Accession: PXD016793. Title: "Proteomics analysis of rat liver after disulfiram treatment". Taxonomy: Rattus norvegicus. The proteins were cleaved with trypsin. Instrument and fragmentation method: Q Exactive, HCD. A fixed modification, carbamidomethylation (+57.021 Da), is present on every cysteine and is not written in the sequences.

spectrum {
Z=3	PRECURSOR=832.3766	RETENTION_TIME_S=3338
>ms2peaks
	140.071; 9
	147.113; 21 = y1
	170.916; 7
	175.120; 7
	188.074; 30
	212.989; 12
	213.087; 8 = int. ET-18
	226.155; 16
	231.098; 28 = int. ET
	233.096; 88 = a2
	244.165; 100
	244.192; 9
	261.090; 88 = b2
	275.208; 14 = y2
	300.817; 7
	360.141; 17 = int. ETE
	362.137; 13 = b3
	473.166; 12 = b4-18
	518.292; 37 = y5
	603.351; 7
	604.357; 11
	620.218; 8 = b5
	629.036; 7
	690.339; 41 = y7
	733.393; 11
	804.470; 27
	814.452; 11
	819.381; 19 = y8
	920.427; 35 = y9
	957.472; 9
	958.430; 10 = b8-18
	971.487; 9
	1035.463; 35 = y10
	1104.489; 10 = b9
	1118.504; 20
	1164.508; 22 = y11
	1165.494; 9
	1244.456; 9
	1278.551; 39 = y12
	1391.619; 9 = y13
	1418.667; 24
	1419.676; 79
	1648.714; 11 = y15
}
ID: METEEVKEQINEDTEGDGGEKK
Assignment confidence: 0.99
Chemical formula: C100H163N27O45S | Calculated monoisotopic mass: 2494.1017 Da | Error: +2.5 ppm | Bonds covered: 14 of 21 | Stretches of unproven order: M1-E2, V6-K7, E8-Q9, G16-D17, G18-E20